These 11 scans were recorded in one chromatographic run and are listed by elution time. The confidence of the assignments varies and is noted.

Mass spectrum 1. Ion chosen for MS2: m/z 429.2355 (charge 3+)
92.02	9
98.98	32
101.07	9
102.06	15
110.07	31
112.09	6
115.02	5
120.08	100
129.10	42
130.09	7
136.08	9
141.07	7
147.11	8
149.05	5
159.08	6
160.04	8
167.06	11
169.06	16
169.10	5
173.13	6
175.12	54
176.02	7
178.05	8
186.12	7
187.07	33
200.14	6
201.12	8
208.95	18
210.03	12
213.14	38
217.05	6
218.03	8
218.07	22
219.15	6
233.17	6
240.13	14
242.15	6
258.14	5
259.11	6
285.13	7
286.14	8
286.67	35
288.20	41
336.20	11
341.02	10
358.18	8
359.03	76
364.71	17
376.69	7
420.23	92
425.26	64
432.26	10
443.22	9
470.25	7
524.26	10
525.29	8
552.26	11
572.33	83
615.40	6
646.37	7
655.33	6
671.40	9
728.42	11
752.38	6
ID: GKLSFPGQTGHR isolated at M+1
Certainty: 45%
Peaks accounted for:
92.02	9	n/a
98.98	32	n/a
101.07	9	immonium Q
102.06	15	n/a
110.07	31	immonium H
112.09	6	immonium R-NH3
115.02	5	n/a
120.08	100	immonium F
129.10	42	n/a
130.09	7	n/a
136.08	9	n/a
141.07	7	n/a
147.11	8	n/a
149.05	5	n/a
159.08	6	n/a
160.04	8	n/a
167.06	11	n/a
169.06	16	n/a
169.10	5	b2-NH3
173.13	6	n/a
175.12	54	y1
176.02	7	n/a
178.05	8	n/a
186.12	7	b2
187.07	33	n/a
200.14	6	n/a
201.12	8	n/a
208.95	18	n/a
210.03	12	n/a
213.14	38	n/a
217.05	6	n/a
218.03	8	n/a
218.07	22	n/a
219.15	6	n/a
233.17	6	n/a
240.13	14	n/a
242.15	6	n/a
258.14	5	n/a
259.11	6	n/a
285.13	7	n/a
286.14	8	n/a
286.67	35	n/a
288.20	41	n/a
336.20	11	n/a
341.02	10	n/a
358.18	8	n/a
359.03	76	n/a
364.71	17	n/a
376.69	7	y7²⁺
420.23	92	n/a
425.26	64	n/a
432.26	10	n/a
443.22	9	n/a
470.25	7	y4
524.26	10	n/a
525.29	8	n/a
552.26	11	n/a
572.33	83	n/a
615.40	6	n/a
646.37	7	n/a
655.33	6	y6
671.40	9	n/a
728.42	11	n/a
752.38	6	y7

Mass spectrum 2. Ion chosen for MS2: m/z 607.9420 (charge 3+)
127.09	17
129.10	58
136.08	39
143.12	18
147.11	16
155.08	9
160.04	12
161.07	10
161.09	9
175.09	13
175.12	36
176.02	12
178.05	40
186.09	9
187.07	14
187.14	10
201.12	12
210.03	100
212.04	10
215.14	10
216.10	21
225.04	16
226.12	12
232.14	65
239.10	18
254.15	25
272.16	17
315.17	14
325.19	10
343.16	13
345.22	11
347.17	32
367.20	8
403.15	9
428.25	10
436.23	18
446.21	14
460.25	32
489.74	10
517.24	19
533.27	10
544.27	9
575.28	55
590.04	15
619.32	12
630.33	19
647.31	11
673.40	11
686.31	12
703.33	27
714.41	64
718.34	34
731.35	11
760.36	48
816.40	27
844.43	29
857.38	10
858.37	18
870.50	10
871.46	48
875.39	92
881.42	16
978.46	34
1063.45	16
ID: AMKDAIEGMN(deam)GQDLDGR
Certainty: 99%
Calculated mass: 1820.8033 Da | Error: +0.5 ppm | Bonds covered: 13 of 16
Peaks accounted for:
127.09	17	n/a
129.10	58	n/a
136.08	39	n/a
143.12	18	n/a
147.11	16	n/a
155.08	9	n/a
160.04	12	n/a
161.07	10	n/a
161.09	9	n/a
175.09	13	a2
175.12	36	y1
176.02	12	n/a
178.05	40	n/a
186.09	9	n/a
187.07	14	n/a
187.14	10	n/a
201.12	12	n/a
210.03	100	n/a
212.04	10	n/a
215.14	10	n/a
216.10	21	n/a
225.04	16	n/a
226.12	12	n/a
232.14	65	y2
239.10	18	n/a
254.15	25	n/a
272.16	17	n/a
315.17	14	int. KDA
325.19	10	n/a
343.16	13	y6-H2O²⁺
345.22	11	n/a
347.17	32	y3
367.20	8	n/a
403.15	9	n/a
428.25	10	int. KDAI
436.23	18	n/a
446.21	14	b4
460.25	32	y4
489.74	10	n/a
517.24	19	b5
533.27	10	n/a
544.27	9	n/a
575.28	55	y5
590.04	15	n/a
619.32	12	n/a
630.33	19	b6
647.31	11	n/a
673.40	11	n/a
686.31	12	y6-NH3
703.33	27	y6
714.41	64	n/a
718.34	34	n/a
731.35	11	n/a
760.36	48	y7
816.40	27	b8
844.43	29	n/a
857.38	10	y8-H2O
858.37	18	y8-NH3
870.50	10	n/a
871.46	48	n/a
875.39	92	y8
881.42	16	n/a
978.46	34	n/a
1063.45	16	y10

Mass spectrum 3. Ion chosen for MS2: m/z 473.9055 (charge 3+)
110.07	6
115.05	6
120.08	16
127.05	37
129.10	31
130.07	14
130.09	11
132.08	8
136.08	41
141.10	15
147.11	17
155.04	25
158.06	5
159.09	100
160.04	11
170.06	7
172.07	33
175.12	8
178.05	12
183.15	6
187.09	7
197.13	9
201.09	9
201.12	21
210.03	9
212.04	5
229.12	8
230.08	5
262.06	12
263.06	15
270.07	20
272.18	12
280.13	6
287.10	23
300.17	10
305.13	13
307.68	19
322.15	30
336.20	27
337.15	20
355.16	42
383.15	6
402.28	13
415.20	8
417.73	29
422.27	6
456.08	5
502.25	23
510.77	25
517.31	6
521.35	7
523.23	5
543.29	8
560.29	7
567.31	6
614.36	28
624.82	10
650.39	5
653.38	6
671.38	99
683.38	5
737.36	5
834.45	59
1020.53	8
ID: GNDLWYGPDRVK
Certainty: 99%
Calculated mass: 1418.6943 Da | Error: +0.3 ppm | Bonds covered: 9 of 11 | Protein: Chlorophyll a-b binding protein 3, chloroplastic (LHCB3, Q9S7M0)
Peaks accounted for:
110.07	6	n/a
115.05	6	n/a
120.08	16	n/a
127.05	37	n/a
129.10	31	y1-H2O
130.07	14	n/a
130.09	11	y1-NH3
132.08	8	n/a
136.08	41	immonium Y
141.10	15	n/a
147.11	17	y1
155.04	25	b2-NH3
158.06	5	n/a
159.09	100	immonium W
160.04	11	n/a
170.06	7	n/a
172.07	33	b2
175.12	8	n/a
178.05	12	n/a
183.15	6	n/a
187.09	7	n/a
197.13	9	n/a
201.09	9	n/a
201.12	21	int. DL-CO
210.03	9	n/a
212.04	5	n/a
229.12	8	int. DL
230.08	5	int. ND
262.06	12	n/a
263.06	15	n/a
270.07	20	b3-NH3
272.18	12	int. LW-CO
280.13	6	n/a
287.10	23	b3
300.17	10	int. LW
305.13	13	n/a
307.68	19	y5²⁺
322.15	30	n/a
336.20	27	y6²⁺
337.15	20	n/a
355.16	42	n/a
383.15	6	b4-NH3
402.28	13	y3
415.20	8	int. DLW
417.73	29	y7²⁺
422.27	6	n/a
456.08	5	n/a
502.25	23	y8-NH3²⁺
510.77	25	y8²⁺
517.31	6	y4
521.35	7	n/a
523.23	5	n/a
543.29	8	n/a
560.29	7	n/a
567.31	6	y9²⁺
614.36	28	y5
624.82	10	y10²⁺
650.39	5	n/a
653.38	6	y6-H2O
671.38	99	y6
683.38	5	n/a
737.36	5	n/a
834.45	59	y7
1020.53	8	y8

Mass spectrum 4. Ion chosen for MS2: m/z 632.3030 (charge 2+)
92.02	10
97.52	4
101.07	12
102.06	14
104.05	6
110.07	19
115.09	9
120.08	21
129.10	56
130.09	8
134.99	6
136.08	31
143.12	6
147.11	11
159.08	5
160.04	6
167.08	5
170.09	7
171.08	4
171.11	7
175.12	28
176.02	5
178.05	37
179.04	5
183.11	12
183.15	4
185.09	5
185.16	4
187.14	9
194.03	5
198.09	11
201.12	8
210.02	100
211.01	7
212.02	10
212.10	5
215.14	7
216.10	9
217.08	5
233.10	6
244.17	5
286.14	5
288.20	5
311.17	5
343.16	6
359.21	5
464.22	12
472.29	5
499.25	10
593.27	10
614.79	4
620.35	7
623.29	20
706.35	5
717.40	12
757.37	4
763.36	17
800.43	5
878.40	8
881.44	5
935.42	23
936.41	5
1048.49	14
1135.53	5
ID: QSLGDGLESW(ox)R
Certainty: 75%
Peaks accounted for:
92.02	10	n/a
97.52	4	n/a
101.07	12	a1
102.06	14	immonium E
104.05	6	n/a
110.07	19	n/a
115.09	9	n/a
120.08	21	n/a
129.10	56	n/a
130.09	8	n/a
134.99	6	n/a
136.08	31	n/a
143.12	6	n/a
147.11	11	n/a
159.08	5	n/a
160.04	6	n/a
167.08	5	n/a
170.09	7	n/a
171.08	4	n/a
171.11	7	n/a
175.12	28	y1
176.02	5	n/a
178.05	37	n/a
179.04	5	n/a
183.11	12	n/a
183.15	4	n/a
185.09	5	n/a
185.16	4	n/a
187.14	9	n/a
194.03	5	n/a
198.09	11	b2-H2O
201.12	8	n/a
210.02	100	n/a
211.01	7	n/a
212.02	10	n/a
212.10	5	n/a
215.14	7	n/a
216.10	9	b2
217.08	5	n/a
233.10	6	n/a
244.17	5	n/a
286.14	5	int. LGD
288.20	5	n/a
311.17	5	b3-H2O
343.16	6	int. LGDG
359.21	5	n/a
464.22	12	y3
472.29	5	n/a
499.25	10	n/a
593.27	10	y4
614.79	4	n/a
620.35	7	n/a
623.29	20	precursor-H2O²⁺
706.35	5	y5
717.40	12	n/a
757.37	4	n/a
763.36	17	y6
800.43	5	n/a
878.40	8	y7
881.44	5	n/a
935.42	23	y8
936.41	5	n/a
1048.49	14	y9
1135.53	5	y10

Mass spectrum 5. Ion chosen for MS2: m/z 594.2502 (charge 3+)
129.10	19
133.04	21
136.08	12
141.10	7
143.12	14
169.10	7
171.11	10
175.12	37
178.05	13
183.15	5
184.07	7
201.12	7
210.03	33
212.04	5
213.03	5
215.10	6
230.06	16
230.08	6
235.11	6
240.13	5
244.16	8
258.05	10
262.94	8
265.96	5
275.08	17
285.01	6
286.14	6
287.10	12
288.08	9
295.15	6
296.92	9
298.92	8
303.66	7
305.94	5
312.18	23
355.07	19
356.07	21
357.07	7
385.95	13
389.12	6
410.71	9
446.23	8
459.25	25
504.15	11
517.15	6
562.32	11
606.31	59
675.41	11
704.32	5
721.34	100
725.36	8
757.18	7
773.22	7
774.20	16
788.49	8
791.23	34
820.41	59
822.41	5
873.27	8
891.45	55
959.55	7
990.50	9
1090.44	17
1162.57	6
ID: C(cam)NNDN(deam)GDVAVDFFHR
Certainty: 95%
Calculated mass: 1779.7271 Da | Error: +0.9 ppm | Bonds covered: 12 of 14
Peaks accounted for:
129.10	19	n/a
133.04	21	a1
136.08	12	n/a
141.10	7	n/a
143.12	14	int. VA-CO
169.10	7	n/a
171.11	10	int. VA
175.12	37	y1
178.05	13	n/a
183.15	5	n/a
184.07	7	n/a
201.12	7	n/a
210.03	33	n/a
212.04	5	n/a
213.03	5	n/a
215.10	6	int. DV
230.06	16	n/a
230.08	6	int. ND
235.11	6	n/a
240.13	5	n/a
244.16	8	n/a
258.05	10	b2-NH3
262.94	8	n/a
265.96	5	n/a
275.08	17	b2
285.01	6	n/a
286.14	6	int. DVA
287.10	12	n/a
288.08	9	int. DN(deam)G
295.15	6	y2-NH3
296.92	9	n/a
298.92	8	n/a
303.66	7	y4²⁺
305.94	5	n/a
312.18	23	y2
355.07	19	n/a
356.07	21	n/a
357.07	7	n/a
385.95	13	n/a
389.12	6	b3
410.71	9	y6²⁺
446.23	8	y7²⁺
459.25	25	y3
504.15	11	b4
517.15	6	n/a
562.32	11	n/a
606.31	59	y4
675.41	11	n/a
704.32	5	n/a
721.34	100	y5
725.36	8	n/a
757.18	7	n/a
773.22	7	b7-H2O
774.20	16	b7-NH3
788.49	8	n/a
791.23	34	b7
820.41	59	y6
822.41	5	n/a
873.27	8	b8-NH3
891.45	55	y7
959.55	7	n/a
990.50	9	n/a
1090.44	17	n/a
1162.57	6	y10

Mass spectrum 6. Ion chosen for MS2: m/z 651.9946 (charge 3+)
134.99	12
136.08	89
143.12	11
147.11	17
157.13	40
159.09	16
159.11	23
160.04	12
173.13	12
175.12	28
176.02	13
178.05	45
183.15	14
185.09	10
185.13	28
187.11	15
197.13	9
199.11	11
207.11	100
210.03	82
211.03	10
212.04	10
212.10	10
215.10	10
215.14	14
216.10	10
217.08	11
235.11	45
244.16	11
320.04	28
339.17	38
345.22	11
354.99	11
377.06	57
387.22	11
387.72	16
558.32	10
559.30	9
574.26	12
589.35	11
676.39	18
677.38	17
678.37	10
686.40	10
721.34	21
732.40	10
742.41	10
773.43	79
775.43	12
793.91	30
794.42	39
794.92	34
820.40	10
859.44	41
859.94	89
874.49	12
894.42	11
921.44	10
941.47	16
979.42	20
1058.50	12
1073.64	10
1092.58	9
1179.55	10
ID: AYMGSRPSEVTPSMLGLR isolated at M+2
Certainty: 99%
Calculated mass: 1950.9656 Da | Bonds covered: 9 of 17
Peaks accounted for:
134.99	12	n/a
136.08	89	immonium Y
143.12	11	n/a
147.11	17	n/a
157.13	40	n/a
159.09	16	n/a
159.11	23	n/a
160.04	12	n/a
173.13	12	n/a
175.12	28	y1
176.02	13	n/a
178.05	45	n/a
183.15	14	n/a
185.09	10	n/a
185.13	28	n/a
187.11	15	n/a
197.13	9	n/a
199.11	11	n/a
207.11	100	a2
210.03	82	n/a
211.03	10	n/a
212.04	10	n/a
212.10	10	n/a
215.10	10	n/a
215.14	14	n/a
216.10	10	n/a
217.08	11	n/a
235.11	45	b2
244.16	11	n/a
320.04	28	n/a
339.17	38	n/a
345.22	11	y3
354.99	11	n/a
377.06	57	n/a
387.22	11	y7²⁺
387.72	16	y7²⁺+i
558.32	10	n/a
559.30	9	n/a
574.26	12	n/a
589.35	11	y5
676.39	18	y6
677.38	17	n/a
678.37	10	n/a
686.40	10	n/a
721.34	21	n/a
732.40	10	n/a
742.41	10	n/a
773.43	79	y7
775.43	12	n/a
793.91	30	y15²⁺
794.42	39	n/a
794.92	34	n/a
820.40	10	n/a
859.44	41	y16²⁺
859.94	89	y16²⁺+i
874.49	12	y8
894.42	11	n/a
921.44	10	n/a
941.47	16	n/a
979.42	20	b9
1058.50	12	n/a
1073.64	10	n/a
1092.58	9	n/a
1179.55	10	b11

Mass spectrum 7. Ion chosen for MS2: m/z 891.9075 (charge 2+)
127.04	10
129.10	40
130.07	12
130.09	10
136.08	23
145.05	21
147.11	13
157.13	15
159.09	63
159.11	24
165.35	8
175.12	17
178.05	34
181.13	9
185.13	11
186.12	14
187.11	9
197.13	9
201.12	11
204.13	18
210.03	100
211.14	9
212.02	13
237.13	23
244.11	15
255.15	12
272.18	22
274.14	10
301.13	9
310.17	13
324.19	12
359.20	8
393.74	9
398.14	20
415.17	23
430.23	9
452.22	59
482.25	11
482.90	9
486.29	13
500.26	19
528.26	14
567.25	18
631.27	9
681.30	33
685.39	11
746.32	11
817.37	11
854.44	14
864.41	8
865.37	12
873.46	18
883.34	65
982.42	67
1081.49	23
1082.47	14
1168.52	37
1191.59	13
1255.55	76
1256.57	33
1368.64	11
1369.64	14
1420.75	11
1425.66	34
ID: GNWGLSSVVSDNN(deam)GYGR
Certainty: 98%
Calculated mass: 1781.7969 Da | Error: +2.0 ppm | Bonds covered: 11 of 16
Peaks accounted for:
127.04	10	n/a
129.10	40	n/a
130.07	12	n/a
130.09	10	n/a
136.08	23	immonium Y
145.05	21	n/a
147.11	13	n/a
157.13	15	n/a
159.09	63	immonium W
159.11	24	int. SV-CO
165.35	8	n/a
175.12	17	y1
178.05	34	n/a
181.13	9	n/a
185.13	11	n/a
186.12	14	n/a
187.11	9	int. SV
197.13	9	n/a
201.12	11	int. LS
204.13	18	n/a
210.03	100	n/a
211.14	9	n/a
212.02	13	n/a
237.13	23	n/a
244.11	15	int. WG
255.15	12	n/a
272.18	22	n/a
274.14	10	int. SSV
301.13	9	int. NW
310.17	13	n/a
324.19	12	n/a
359.20	8	n/a
393.74	9	n/a
398.14	20	b4-NH3
415.17	23	b4
430.23	9	n/a
452.22	59	y4
482.25	11	n/a
482.90	9	n/a
486.29	13	n/a
500.26	19	n/a
528.26	14	b5
567.25	18	y5
631.27	9	n/a
681.30	33	y6
685.39	11	n/a
746.32	11	n/a
817.37	11	n/a
854.44	14	n/a
864.41	8	n/a
865.37	12	n/a
873.46	18	n/a
883.34	65	y8
982.42	67	y9
1081.49	23	y10
1082.47	14	n/a
1168.52	37	y11
1191.59	13	n/a
1255.55	76	y12
1256.57	33	n/a
1368.64	11	y13
1369.64	14	y13+i
1420.75	11	n/a
1425.66	34	y14

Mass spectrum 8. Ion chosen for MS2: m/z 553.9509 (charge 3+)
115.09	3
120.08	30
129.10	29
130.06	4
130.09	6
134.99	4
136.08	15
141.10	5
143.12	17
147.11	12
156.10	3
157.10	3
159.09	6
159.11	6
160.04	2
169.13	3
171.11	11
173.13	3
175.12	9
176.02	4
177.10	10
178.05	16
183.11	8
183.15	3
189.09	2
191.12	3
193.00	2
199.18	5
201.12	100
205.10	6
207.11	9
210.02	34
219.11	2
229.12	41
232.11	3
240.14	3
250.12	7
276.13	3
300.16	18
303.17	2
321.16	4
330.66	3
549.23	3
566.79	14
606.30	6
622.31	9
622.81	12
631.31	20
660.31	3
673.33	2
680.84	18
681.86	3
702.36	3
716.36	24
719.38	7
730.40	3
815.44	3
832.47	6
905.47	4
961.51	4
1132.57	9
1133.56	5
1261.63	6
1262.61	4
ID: DLAVEGNEIIREACK
Certainty: 99%
Calculated mass: 1658.8298 Da | Error: +0.7 ppm | Bonds covered: 11 of 14 | Protein: Ribulose bisphosphate carboxylase large chain (rbcL, O03042)
Peaks accounted for:
115.09	3	n/a
120.08	30	n/a
129.10	29	y1-H2O
130.06	4	n/a
130.09	6	y1-NH3
134.99	4	n/a
136.08	15	n/a
141.10	5	n/a
143.12	17	int. AV-CO
147.11	12	y1
156.10	3	n/a
157.10	3	n/a
159.09	6	n/a
159.11	6	n/a
160.04	2	n/a
169.13	3	n/a
171.11	11	int. AV
173.13	3	n/a
175.12	9	n/a
176.02	4	n/a
177.10	10	n/a
178.05	16	n/a
183.11	8	n/a
183.15	3	n/a
189.09	2	n/a
191.12	3	n/a
193.00	2	n/a
199.18	5	n/a
201.12	100	a2
205.10	6	n/a
207.11	9	n/a
210.02	34	n/a
219.11	2	n/a
229.12	41	b2
232.11	3	y2-H2O
240.14	3	n/a
250.12	7	y2
276.13	3	n/a
300.16	18	b3
303.17	2	n/a
321.16	4	y3
330.66	3	n/a
549.23	3	n/a
566.79	14	y10²⁺
606.30	6	y5
622.31	9	y11-H2O²⁺
622.81	12	y11-NH3²⁺
631.31	20	y11²⁺
660.31	3	n/a
673.33	2	n/a
680.84	18	y12²⁺
681.86	3	n/a
702.36	3	y6-NH3
716.36	24	y13²⁺
719.38	7	y6
730.40	3	n/a
815.44	3	y7-NH3
832.47	6	y7
905.47	4	n/a
961.51	4	y8
1132.57	9	y10
1133.56	5	n/a
1261.63	6	y11
1262.61	4	n/a

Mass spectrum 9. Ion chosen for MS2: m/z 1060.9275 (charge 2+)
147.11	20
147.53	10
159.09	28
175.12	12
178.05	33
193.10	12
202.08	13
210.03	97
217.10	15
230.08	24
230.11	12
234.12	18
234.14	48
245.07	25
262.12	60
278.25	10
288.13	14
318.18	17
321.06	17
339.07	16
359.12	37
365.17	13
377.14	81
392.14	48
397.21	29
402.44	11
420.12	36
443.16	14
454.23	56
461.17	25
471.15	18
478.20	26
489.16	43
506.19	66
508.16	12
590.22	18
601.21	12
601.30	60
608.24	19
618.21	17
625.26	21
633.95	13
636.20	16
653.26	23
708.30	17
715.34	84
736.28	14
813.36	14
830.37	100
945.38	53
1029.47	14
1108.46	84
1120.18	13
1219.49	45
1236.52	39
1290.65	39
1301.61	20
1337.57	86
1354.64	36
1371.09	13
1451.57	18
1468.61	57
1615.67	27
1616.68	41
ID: FNDEFMTQYDN(deam)NFGYSK
Certainty: 90%
Not ruled out: FNDEFMTQYDNN(deam)FGYSK, probability 10%
Too few site-determining ions to place the modification firmly.
Calculated mass: 2119.8469 Da | Error: -3.1 ppm | Bonds covered: 15 of 16 | Protein: Glutamate--glyoxylate aminotransferase 1 (GGAT1, Q9LR30)
Peaks accounted for (top candidate):
147.11	20	y1
147.53	10	n/a
159.09	28	n/a
175.12	12	n/a
178.05	33	n/a
193.10	12	n/a
202.08	13	int. ND-CO
210.03	97	n/a
217.10	15	n/a
230.08	24	int. ND
230.11	12	int. TQ
234.12	18	a2
234.14	48	y2
245.07	25	int. DE
262.12	60	b2
278.25	10	n/a
288.13	14	n/a
318.18	17	n/a
321.06	17	n/a
339.07	16	n/a
359.12	37	int. NDE
365.17	13	n/a
377.14	81	b3
392.14	48	int. DEF
397.21	29	y3
402.44	11	n/a
420.12	36	n/a
443.16	14	n/a
454.23	56	y4
461.17	25	n/a
471.15	18	n/a
478.20	26	a4
489.16	43	b4-NH3
506.19	66	b4
508.16	12	n/a
590.22	18	n/a
601.21	12	n/a
601.30	60	y5
608.24	19	n/a
618.21	17	n/a
625.26	21	a5
633.95	13	n/a
636.20	16	n/a
653.26	23	b5
708.30	17	n/a
715.34	84	y6
736.28	14	n/a
813.36	14	n/a
830.37	100	y7
945.38	53	y8
1029.47	14	n/a
1108.46	84	y9
1120.18	13	n/a
1219.49	45	y10-NH3
1236.52	39	y10
1290.65	39	n/a
1301.61	20	n/a
1337.57	86	y11
1354.64	36	n/a
1371.09	13	n/a
1451.57	18	y12-NH3
1468.61	57	y12
1615.67	27	y13
1616.68	41	y13+i

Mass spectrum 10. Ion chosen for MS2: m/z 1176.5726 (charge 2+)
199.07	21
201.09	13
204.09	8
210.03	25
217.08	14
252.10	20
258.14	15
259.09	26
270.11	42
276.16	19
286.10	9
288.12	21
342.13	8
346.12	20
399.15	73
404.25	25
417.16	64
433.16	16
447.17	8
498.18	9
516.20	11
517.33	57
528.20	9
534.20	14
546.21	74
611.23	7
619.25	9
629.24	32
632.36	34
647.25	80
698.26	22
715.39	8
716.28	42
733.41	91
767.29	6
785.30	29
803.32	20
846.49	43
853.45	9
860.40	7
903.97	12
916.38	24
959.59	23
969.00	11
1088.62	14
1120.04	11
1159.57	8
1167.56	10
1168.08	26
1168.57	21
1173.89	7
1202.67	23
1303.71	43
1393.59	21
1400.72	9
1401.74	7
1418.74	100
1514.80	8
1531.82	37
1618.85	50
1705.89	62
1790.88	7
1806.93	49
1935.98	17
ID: (ac)-ASSEETSSIDTNELITDLKEK
Certainty: 90%
Calculated mass: 2351.1228 Da | Error: +3.4 ppm | Bonds covered: 19 of 20
Peaks accounted for:
199.07	21	int. SE-H2O
201.09	13	b2
204.09	8	n/a
210.03	25	n/a
217.08	14	int. SE
252.10	20	n/a
258.14	15	y2-H2O
259.09	26	int. EE
270.11	42	b3-H2O
276.16	19	y2
286.10	9	n/a
288.12	21	b3
342.13	8	n/a
346.12	20	int. SEE
399.15	73	b4-H2O
404.25	25	y3
417.16	64	b4
433.16	16	int. SSEE
447.17	8	int. SEET
498.18	9	n/a
516.20	11	n/a
517.33	57	y4
528.20	9	b5-H2O
534.20	14	n/a
546.21	74	b5
611.23	7	n/a
619.25	9	n/a
629.24	32	b6-H2O
632.36	34	y5
647.25	80	b6
698.26	22	n/a
715.39	8	y6-H2O
716.28	42	b7-H2O
733.41	91	y6
767.29	6	n/a
785.30	29	n/a
803.32	20	n/a
846.49	43	y7
853.45	9	y15²⁺
860.40	7	n/a
903.97	12	y16²⁺
916.38	24	b9-H2O
959.59	23	y8
969.00	11	n/a
1088.62	14	y9
1120.04	11	y20²⁺
1159.57	8	n/a
1167.56	10	precursor-H2O²⁺
1168.08	26	n/a
1168.57	21	n/a
1173.89	7	n/a
1202.67	23	y10
1303.71	43	y11
1393.59	21	n/a
1400.72	9	y12-H2O
1401.74	7	n/a
1418.74	100	y12
1514.80	8	y13-NH3
1531.82	37	y13
1618.85	50	y14
1705.89	62	y15
1790.88	7	n/a
1806.93	49	y16
1935.98	17	y17

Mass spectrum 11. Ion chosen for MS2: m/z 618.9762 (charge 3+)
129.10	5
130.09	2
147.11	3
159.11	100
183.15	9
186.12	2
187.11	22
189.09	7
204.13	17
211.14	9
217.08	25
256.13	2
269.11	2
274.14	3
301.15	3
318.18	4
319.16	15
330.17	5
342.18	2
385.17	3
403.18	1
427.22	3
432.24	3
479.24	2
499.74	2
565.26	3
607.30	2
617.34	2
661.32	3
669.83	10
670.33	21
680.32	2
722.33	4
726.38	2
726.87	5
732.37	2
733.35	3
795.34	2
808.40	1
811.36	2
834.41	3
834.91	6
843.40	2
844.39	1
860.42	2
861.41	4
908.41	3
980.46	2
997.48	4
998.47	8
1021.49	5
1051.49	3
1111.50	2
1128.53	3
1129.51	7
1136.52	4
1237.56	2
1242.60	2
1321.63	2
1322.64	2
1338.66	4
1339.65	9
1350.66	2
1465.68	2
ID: SVSELPIMHQDWLN(deam)GK
Certainty: 98%
Calculated mass: 1853.8982 Da | Error: +4.6 ppm | Bonds covered: 13 of 15
Peaks accounted for:
129.10	5	y1-H2O
130.09	2	y1-NH3
147.11	3	y1
159.11	100	a2
183.15	9	int. LP-CO
186.12	2	y2-H2O
187.11	22	b2
189.09	7	int. SE-CO
204.13	17	y2
211.14	9	int. LP
217.08	25	int. SE
256.13	2	b3-H2O
269.11	2	int. MH
274.14	3	b3
301.15	3	y5-NH3²⁺
318.18	4	n/a
319.16	15	y3
330.17	5	int. SEL
342.18	2	int. PIM
385.17	3	b4-H2O
403.18	1	b4
427.22	3	int. SELP
432.24	3	y4
479.24	2	int. PIMH
499.74	2	y8²⁺
565.26	3	y9²⁺
607.30	2	int. PIMHQ
617.34	2	n/a
661.32	3	y11-H2O²⁺
669.83	10	n/a
670.33	21	y11²⁺
680.32	2	n/a
722.33	4	int. PIMHQD
726.38	2	n/a
726.87	5	y12²⁺
732.37	2	n/a
733.35	3	y6
795.34	2	n/a
808.40	1	n/a
811.36	2	n/a
834.41	3	n/a
834.91	6	y14²⁺
843.40	2	y7-H2O
844.39	1	y7-NH3
860.42	2	n/a
861.41	4	y7
908.41	3	n/a
980.46	2	y8-H2O
997.48	4	n/a
998.47	8	y8
1021.49	5	n/a
1051.49	3	n/a
1111.50	2	y9-H2O
1128.53	3	n/a
1129.51	7	y9
1136.52	4	n/a
1237.56	2	n/a
1242.60	2	y10
1321.63	2	y11-H2O
1322.64	2	y11-NH3
1338.66	4	n/a
1339.65	9	y11
1350.66	2	n/a
1465.68	2	n/a

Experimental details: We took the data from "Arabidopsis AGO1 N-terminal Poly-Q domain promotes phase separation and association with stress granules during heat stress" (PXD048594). The sample is from Arabidopsis thaliana. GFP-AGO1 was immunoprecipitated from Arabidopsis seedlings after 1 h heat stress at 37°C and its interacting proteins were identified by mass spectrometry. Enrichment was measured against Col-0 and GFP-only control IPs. Sample conditions: material: seedlings, GFP immunoprecipitate. Digest: trypsin. MS instrument: Q Exactive Plus.